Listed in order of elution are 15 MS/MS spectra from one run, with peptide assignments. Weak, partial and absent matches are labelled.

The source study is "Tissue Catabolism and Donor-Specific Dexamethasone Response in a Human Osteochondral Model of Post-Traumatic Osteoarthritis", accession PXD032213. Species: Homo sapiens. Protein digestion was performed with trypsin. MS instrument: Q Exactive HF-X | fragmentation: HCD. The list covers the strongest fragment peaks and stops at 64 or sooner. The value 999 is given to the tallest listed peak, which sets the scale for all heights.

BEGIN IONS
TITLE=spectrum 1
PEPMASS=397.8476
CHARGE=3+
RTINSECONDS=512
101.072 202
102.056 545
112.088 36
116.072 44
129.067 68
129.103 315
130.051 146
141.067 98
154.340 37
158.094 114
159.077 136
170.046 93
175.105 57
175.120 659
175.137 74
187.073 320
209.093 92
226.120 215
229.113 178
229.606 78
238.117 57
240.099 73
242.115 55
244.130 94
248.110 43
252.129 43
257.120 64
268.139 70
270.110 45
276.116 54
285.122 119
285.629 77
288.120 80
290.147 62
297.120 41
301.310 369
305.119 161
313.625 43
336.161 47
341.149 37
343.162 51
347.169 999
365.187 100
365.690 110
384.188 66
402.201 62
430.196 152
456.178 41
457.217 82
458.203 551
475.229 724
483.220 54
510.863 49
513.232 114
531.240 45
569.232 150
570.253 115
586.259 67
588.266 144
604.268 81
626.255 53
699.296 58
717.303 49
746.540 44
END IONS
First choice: DKGETGEQGDR
Reliability: very strong
Order not shown by the fragments: D1-K2, G3-E4
What each peak is:
347.169 y3
475.229 y4
175.120 y1
458.203 y4-NH3
102.056 E immonium
187.073 GE internal
226.120 b2-H2O
101.072 Q immonium
229.113 y4-H2O²⁺
430.196 b4
588.266 b6
159.077 TG internal
570.253 b6-H2O
513.232 b5-H2O
158.094 y1-NH3
141.067 TG-H2O internal
244.130 b2
457.217 y4-H2O
604.268 y5
288.120 GET internal
229.606 y4-NH3²⁺
285.629 b6-H2O²⁺
586.259 y5-H2O
257.120 b5-H2O²⁺
290.147 y2
402.201 a4
699.296 b7-H2O
238.117 y4²⁺
717.303 b7
531.240 b5
270.110 GET-H2O internal
112.088 R-NH3 immonium

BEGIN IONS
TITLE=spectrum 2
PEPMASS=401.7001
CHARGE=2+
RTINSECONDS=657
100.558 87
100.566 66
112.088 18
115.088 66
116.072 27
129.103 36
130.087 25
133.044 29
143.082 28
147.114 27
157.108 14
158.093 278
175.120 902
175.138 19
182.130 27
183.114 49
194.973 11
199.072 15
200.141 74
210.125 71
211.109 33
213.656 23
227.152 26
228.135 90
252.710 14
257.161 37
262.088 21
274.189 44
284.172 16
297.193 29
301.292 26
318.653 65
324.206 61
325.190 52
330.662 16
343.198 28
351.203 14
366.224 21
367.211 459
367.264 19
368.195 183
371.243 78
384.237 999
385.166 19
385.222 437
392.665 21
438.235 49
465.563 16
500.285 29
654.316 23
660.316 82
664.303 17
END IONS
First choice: AAC[Carbamidomethyl]EPVR
Reliability: very strong
Order not shown by the fragments: none
What each peak is:
175.120 y1
158.093 y1-NH3
660.316 y5
371.243 y3
115.088 a2
274.189 y2
257.161 y2-NH3
133.044 C(cam) immonium
500.285 y4
143.082 b2
112.088 R-NH3 immonium
330.662 y5²⁺
157.108 y1-H2O

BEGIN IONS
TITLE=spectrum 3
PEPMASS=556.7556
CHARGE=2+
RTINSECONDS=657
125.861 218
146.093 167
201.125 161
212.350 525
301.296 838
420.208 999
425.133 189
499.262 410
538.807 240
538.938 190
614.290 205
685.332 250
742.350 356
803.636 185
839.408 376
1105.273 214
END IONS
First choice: EGSPGADGPP[Oxidation]GR
Reliability: very weak
What each peak is:
420.208 y9²⁺
499.262 y5
839.408 y9
742.350 y8
685.332 y7
614.290 y6

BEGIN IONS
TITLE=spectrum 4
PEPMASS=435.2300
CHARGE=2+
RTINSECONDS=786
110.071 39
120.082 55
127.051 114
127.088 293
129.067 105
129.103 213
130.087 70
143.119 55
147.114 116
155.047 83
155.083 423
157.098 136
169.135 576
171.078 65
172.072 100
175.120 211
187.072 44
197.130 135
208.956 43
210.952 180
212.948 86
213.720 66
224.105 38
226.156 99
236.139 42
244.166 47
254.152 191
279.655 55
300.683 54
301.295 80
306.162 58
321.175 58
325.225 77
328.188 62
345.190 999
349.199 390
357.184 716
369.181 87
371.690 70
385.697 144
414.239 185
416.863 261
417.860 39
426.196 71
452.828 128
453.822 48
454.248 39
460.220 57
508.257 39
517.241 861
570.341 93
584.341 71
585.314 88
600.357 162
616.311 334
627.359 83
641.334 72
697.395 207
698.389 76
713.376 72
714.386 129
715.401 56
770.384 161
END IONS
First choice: VGPVGDP[Oxidation]GR
Reliability: moderate
What each peak is:
345.190 y3
517.241 y5
357.184 y7²⁺
169.135 PV-CO internal
155.083 GP internal
616.311 y6
127.088 GP-CO internal
129.103 a2
175.120 y1
254.152 b3
770.384 y8
385.697 y8²⁺
157.098 b2
197.130 PV internal
226.156 a3
369.181 PVGD internal
171.078 P[Oxidation]G internal
460.220 y4
236.139 b3-H2O

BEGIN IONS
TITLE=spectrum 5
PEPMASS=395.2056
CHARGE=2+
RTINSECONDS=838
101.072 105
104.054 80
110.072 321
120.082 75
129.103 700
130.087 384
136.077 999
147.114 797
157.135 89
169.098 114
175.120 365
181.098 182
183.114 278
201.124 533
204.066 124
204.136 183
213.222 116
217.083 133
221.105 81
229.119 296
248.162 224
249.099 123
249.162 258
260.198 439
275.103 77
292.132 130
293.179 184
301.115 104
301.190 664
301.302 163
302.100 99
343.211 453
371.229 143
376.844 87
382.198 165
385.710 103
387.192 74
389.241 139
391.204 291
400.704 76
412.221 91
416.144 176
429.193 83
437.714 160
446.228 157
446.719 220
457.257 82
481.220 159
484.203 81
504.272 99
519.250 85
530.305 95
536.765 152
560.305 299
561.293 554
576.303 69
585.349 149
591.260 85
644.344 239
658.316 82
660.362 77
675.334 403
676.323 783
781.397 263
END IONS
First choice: LDGN[Deamidated]EIK
Reliability: very strong
Order not shown by the fragments: none
What each peak is:
147.114 y1
676.323 y6
129.103 y1-H2O
561.293 y5
201.124 a2
260.198 y2
130.087 y1-NH3
229.119 b2
371.229 y3-H2O
389.241 y3
504.272 y4
302.100 GN[Deamidated]E internal
658.316 y6-H2O

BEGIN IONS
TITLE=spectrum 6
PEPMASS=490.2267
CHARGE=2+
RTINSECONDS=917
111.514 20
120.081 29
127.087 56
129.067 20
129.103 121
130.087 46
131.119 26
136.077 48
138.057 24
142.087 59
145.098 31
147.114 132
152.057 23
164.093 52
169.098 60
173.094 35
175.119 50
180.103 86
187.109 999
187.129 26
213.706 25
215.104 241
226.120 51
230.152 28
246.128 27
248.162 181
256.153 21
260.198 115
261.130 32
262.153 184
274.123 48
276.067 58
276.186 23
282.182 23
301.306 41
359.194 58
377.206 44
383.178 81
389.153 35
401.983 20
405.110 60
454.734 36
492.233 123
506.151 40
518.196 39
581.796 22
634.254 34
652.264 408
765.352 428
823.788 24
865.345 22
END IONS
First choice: DVIC[Carbamidomethyl]DETK
Reliability: very strong
Order not shown by the fragments: D1-V2
What each peak is:
187.109 a2
765.352 y6
652.264 y5
215.104 b2
248.162 y2
147.114 y1
492.233 y4
129.103 y1-H2O
383.178 y6²⁺
405.110 C[Carbamidomethyl]DE internal
276.067 C[Carbamidomethyl]D internal
359.194 y3-H2O
274.123 IC[Carbamidomethyl] internal
130.087 y1-NH3
377.206 y3
506.151 C[Carbamidomethyl]DET internal
518.196 IC[Carbamidomethyl]DE internal
389.153 IC[Carbamidomethyl]D internal
634.254 y5-H2O
230.152 y2-H2O
246.128 IC[Carbamidomethyl]-CO internal

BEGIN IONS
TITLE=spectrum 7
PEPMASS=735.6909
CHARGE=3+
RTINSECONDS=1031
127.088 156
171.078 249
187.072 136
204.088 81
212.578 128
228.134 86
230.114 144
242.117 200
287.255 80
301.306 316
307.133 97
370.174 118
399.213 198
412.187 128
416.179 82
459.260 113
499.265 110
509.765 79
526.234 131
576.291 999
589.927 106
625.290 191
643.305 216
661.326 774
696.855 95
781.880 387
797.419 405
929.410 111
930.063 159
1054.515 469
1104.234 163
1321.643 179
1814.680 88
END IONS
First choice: GETGAVGAP[Oxidation]GAP[Oxidation]GPP[Oxidation]GSP[Oxidation]GPAGPTGK
Reliability: very weak
What each peak is:
576.291 y13²⁺
661.326 y15²⁺
797.419 y9
781.880 y18²⁺
171.078 P[Oxidation]G internal
643.305 b8
242.117 GAP[Oxidation] internal
399.213 y9²⁺
230.114 TGA internal
187.072 b2
412.187 P[Oxidation]GAP[Oxidation]G internal
459.260 y5
228.134 GAV internal
416.179 b5

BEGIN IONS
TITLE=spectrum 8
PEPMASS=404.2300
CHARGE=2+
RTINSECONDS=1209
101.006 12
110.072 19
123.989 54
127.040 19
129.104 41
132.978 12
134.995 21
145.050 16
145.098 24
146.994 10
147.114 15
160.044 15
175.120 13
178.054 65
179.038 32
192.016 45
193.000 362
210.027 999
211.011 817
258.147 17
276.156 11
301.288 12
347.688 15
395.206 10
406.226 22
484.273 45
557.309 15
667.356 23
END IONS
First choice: LHN[Deamidated]GPLR
Reliability: moderate
What each peak is:
110.072 H immonium
557.309 y5
347.688 y6²⁺
175.120 y1
395.206 p-H2O²⁺

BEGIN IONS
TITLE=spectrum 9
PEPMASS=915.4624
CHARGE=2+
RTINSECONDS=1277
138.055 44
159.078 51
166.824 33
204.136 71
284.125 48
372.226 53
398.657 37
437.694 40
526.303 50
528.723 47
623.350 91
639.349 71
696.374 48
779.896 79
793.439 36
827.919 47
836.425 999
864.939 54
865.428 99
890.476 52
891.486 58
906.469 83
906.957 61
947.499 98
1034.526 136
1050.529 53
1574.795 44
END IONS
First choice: TGP[Oxidation]P[Oxidation]GPSGISGPPGPP[Oxidation]GPAGK
Reliability: very weak
Other possibilities: TGPP[Oxidation]GP[Oxidation]SGISGPPGPP[Oxidation]GPAGK - very weak; TGP[Oxidation]P[Oxidation]GPSGISGPP[Oxidation]GPPGPAGK - very weak; TGPP[Oxidation]GP[Oxidation]SGISGPP[Oxidation]GPPGPAGK - very weak
What each peak is (top candidate):
836.425 y19²⁺
1034.526 y12
865.428 y20²⁺ 13C
947.499 y11
906.469 p-H2O²⁺
779.896 y18²⁺
639.349 y7
204.136 y2
906.957 p-NH3²⁺
891.486 y10 13C
864.939 y20²⁺
372.226 y4
890.476 y10
159.078 b2
284.125 GP[Oxidation]P[Oxidation] internal
696.374 y8
827.919 y19-NH3²⁺
793.439 y9

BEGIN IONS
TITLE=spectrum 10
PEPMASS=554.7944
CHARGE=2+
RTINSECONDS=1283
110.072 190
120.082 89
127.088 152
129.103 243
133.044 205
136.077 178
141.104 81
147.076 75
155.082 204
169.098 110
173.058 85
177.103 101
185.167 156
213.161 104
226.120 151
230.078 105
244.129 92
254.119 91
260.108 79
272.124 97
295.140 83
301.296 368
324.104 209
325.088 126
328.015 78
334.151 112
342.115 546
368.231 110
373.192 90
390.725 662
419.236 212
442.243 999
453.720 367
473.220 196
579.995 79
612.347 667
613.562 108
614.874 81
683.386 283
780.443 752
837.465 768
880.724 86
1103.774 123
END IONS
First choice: GDVGPAGLP[Oxidation]GPR
Reliability: moderate
What each peak is:
442.243 y4
837.465 y9
780.443 y8
612.347 y6
390.725 y8²⁺
683.386 y7
419.236 y9²⁺
155.082 GP internal
127.088 GP-CO internal
226.120 GPA internal
169.098 PA internal
272.124 b3
244.129 a3
254.119 b3-H2O
173.058 b2
141.104 PA-CO internal

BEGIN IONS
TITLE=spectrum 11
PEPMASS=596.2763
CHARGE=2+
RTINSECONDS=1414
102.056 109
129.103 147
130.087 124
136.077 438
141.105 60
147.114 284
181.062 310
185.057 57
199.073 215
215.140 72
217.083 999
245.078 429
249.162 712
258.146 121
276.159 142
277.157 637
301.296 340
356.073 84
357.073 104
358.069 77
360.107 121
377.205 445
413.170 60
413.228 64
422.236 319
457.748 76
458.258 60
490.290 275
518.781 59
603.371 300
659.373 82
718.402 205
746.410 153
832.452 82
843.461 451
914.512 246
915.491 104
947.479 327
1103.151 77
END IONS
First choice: DEDNN[Deamidated]LLTEK
Reliability: strong
Order not shown by the fragments: D1-E2
What each peak is:
217.083 a2
377.205 y3
245.078 b2
947.479 y8
603.371 y5
147.114 y1
490.290 y4
718.402 y6
129.103 y1-H2O
276.159 y2
130.087 y1-NH3
360.107 b3
258.146 y2-H2O
102.056 E immonium
832.452 y7
215.140 LT internal

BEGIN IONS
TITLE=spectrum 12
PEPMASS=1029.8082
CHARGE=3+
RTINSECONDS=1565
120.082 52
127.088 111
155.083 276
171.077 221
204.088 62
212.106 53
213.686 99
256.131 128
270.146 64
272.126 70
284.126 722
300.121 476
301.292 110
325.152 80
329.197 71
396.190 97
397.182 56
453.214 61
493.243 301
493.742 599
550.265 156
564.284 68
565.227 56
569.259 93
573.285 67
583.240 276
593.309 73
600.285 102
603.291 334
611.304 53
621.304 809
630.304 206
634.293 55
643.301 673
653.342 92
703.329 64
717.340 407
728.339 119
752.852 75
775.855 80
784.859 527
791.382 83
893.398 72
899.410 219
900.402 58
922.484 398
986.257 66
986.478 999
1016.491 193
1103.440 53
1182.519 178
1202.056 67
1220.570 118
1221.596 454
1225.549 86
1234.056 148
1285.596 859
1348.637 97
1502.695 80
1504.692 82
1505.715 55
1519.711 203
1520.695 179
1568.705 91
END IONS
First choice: GPP[Oxidation]GPAGAP[Oxidation]GPQGFQGNPGEP[Oxidation]GEP[Oxidation]GVSGPM[Oxidation]GPR
Reliability: weak
Other possibilities: GPP[Oxidation]GPAGAP[Oxidation]GPQGFQGNPGEP[Oxidation]GEP[Oxidation]GVSGP[Oxidation]MGPR - very weak
What each peak is (top candidate):
986.478 y10
1285.596 y13
621.304 b8
284.126 PGE internal
643.301 y13²⁺
493.742 y10²⁺
784.859 y16²⁺
300.121 GEP[Oxidation] internal
1221.596 y13-CH4SO
717.340 y7
922.484 y10-CH4SO
603.291 b8-H2O
493.243 b6
155.083 b2
583.240 PGEP[Oxidation]GE internal
171.077 P[Oxidation]G internal
630.304 y6
1519.711 b17
1016.491 b12
1520.695 b17 13C
550.265 b7
1234.056 y25²⁺
1220.570 b14
127.088 a2
600.285 P[Oxidation]GPQGF internal
396.190 P[Oxidation]GPQ internal
1348.637 b15
569.259 P[Oxidation]GEP[Oxidation]GV internal
653.342 y7-CH4SO
1568.705 y16
1225.549 y25-NH3²⁺
791.382 b10
1504.692 y16-CH4SO
775.855 y16-H2O²⁺
325.152 b4
752.852 y16-CH4SO²⁺
593.309 a8
329.197 y3
573.285 y5
1202.056 y25-CH4SO²⁺
270.146 P[Oxidation]GV internal
453.214 P[Oxidation]GPQG internal
397.182 QGNP internal
634.293 y13-H2O²⁺
1505.715 y16-CH4SO 13C
212.106 NP internal
611.304 y13-CH4SO²⁺
120.082 F immonium

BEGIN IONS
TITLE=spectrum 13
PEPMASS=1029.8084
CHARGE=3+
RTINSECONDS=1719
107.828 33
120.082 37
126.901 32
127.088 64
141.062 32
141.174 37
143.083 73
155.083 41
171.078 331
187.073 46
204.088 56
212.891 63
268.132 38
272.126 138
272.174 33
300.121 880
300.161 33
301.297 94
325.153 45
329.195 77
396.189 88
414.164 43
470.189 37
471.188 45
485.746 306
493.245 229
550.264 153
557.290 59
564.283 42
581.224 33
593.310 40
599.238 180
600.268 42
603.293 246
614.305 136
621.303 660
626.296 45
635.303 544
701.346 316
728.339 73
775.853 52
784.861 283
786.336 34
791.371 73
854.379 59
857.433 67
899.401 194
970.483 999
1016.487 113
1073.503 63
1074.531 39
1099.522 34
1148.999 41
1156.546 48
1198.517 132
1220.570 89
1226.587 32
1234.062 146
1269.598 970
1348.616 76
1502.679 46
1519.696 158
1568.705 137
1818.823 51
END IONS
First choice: GPP[Oxidation]GPAGAP[Oxidation]GPQGFQGNP[Oxidation]GEP[Oxidation]GEP[Oxidation]GVSGPMGPR
Reliability: moderate
Other possibilities: GP[Oxidation]PGPAGAP[Oxidation]GPQGFQGNP[Oxidation]GEP[Oxidation]GEP[Oxidation]GVSGPMGPR - very weak
What each peak is (top candidate):
970.483 y10
1269.598 y13
300.121 P[Oxidation]GE internal
621.303 b8
635.303 y13²⁺
171.078 P[Oxidation]G internal
701.346 y7
485.746 y10²⁺
784.861 y16²⁺
603.293 b8-H2O
493.245 b6
599.238 P[Oxidation]GEP[Oxidation]GE internal
1519.696 b17
550.264 b7
1234.062 y25²⁺
1568.705 y16
614.305 y6
1016.487 b12
1220.570 b14
396.189 P[Oxidation]GPQ internal
329.195 y3
1348.616 b15
728.339 y15²⁺
791.371 b10
143.083 P[Oxidation]G-CO internal
857.433 y9
127.088 a2
1073.503 b13
557.290 y5
775.853 y16-H2O²⁺
1818.823 b20
1156.546 y12
1502.679 b17-NH3
187.073 GE internal
626.296 y13-H2O²⁺
325.153 b4
414.164 NP[Oxidation]GE internal
155.083 b2
593.310 a8
268.132 b3
120.082 F immonium
470.189 P[Oxidation]GEP[Oxidation]G internal
1099.522 y11
272.174 y2

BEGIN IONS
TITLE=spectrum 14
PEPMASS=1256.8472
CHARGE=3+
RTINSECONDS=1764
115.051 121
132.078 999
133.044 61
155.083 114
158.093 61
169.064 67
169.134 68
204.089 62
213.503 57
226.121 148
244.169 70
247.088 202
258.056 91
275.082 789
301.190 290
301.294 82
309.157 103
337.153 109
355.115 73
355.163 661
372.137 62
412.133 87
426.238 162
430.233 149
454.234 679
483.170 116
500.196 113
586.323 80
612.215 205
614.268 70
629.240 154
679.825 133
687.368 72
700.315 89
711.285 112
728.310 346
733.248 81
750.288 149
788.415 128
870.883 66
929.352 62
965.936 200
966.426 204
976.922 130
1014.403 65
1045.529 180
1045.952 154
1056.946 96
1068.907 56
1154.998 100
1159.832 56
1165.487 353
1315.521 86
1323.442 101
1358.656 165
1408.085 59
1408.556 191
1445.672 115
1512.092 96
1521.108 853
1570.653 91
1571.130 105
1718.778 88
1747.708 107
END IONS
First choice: NC[Carbamidomethyl]PGAEVPEGEC[Carbamidomethyl]C[Carbamidomethyl]PVC[Carbamidomethyl]PDGSESPTDQETTGVEGPK + a sodium ion in place of a proton (+21.982 Da) (site open)
Reliability: strong
What each peak is:
1521.108 y28²⁺
275.082 b2
454.234 PGAEV internal
355.163 PGAE internal
1165.487 y33³⁺
728.310 b7
301.190 y3
612.215 b6-NH3
247.088 a2
1045.529 y10
1358.656 y13
629.240 b6
430.233 y4
226.121 PGA internal
679.825 y13²⁺
976.922 y19²⁺
788.415 y8
483.170 b5-NH3
1445.672 y14
155.083 PG internal
500.196 b5
711.285 b7-NH3
1747.708 y33²⁺
1571.130 y29²⁺ 13C
1154.998 y22²⁺
1056.946 y20²⁺
1512.092 y28-H2O²⁺
258.056 b2-NH3
1570.653 y29²⁺
700.315 a7
1718.778 y17
412.133 b4-NH3
586.323 y6
355.115 b3-NH3
687.368 y7
244.169 y2
372.137 b3
133.044 C(cam) immonium
1408.085 y26²⁺

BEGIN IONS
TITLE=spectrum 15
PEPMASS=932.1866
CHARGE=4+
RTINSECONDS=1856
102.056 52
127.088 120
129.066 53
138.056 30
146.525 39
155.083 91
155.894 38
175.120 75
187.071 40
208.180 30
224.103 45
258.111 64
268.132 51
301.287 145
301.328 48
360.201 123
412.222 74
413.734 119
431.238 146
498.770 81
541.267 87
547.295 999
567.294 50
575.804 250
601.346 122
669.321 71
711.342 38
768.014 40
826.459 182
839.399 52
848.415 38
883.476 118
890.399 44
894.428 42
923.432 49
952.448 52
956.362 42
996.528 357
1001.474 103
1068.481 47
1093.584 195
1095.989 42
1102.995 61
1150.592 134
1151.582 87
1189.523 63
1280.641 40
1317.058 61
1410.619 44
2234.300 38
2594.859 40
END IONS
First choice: AGEP[Oxidation]GLQGPAGP[Oxidation]P[Oxidation]GEKGEP[Oxidation]GDDGPSGAEGPP[Oxidation]GPQGLAGQR
Reliability: very weak
Other possibilities: AGEP[Oxidation]GLQGPAGPP[Oxidation]GEKGEP[Oxidation]GDDGP[Oxidation]SGAEGPP[Oxidation]GPQGLAGQR - very weak
What each peak is (top candidate):
547.295 y11²⁺
996.528 y10
575.804 y12²⁺
1093.584 y11
826.459 y8
431.238 y4
1150.592 y12
360.201 y3
601.346 y6
127.088 GP-CO internal
413.734 y8²⁺
883.476 y9
155.083 GP internal
1151.582 y12 13C
541.267 b6
498.770 y10²⁺
175.120 y1
412.222 P[Oxidation]GLQ internal
669.321 b7
258.111 b3
1317.058 b29²⁺
129.066 b2
839.399 b18²⁺
102.056 E immonium
268.132 GPP[Oxidation] internal
567.294 y12-NH3²⁺
894.428 b10
187.071 GE internal